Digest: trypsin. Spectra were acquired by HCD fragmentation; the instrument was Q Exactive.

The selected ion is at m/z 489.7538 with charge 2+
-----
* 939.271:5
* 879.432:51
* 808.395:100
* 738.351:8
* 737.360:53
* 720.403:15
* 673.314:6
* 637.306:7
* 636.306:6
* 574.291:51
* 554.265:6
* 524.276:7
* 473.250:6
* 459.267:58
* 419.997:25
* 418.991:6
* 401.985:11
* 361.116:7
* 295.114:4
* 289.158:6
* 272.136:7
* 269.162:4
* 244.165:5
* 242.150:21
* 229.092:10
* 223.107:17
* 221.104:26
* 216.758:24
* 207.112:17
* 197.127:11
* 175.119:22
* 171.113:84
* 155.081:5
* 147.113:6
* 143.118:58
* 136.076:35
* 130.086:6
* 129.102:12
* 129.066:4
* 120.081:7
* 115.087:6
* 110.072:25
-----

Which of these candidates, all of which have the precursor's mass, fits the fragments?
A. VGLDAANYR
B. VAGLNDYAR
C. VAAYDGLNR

C fits best. Matched b and y ions: 2 for A, 4 for B and 9 for C.

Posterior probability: 99%
Interpreted peaks:
ion	m/z
y(1)	175.119
y(2)	289.158
y(4)	459.267
y(5)	574.291
y(6)	737.360
y(7)	808.395
y(8)	879.432
b(2)	171.113
b(3)	242.150
y(2)-NH3	272.136
a(2)	143.118
imm(Y)	136.076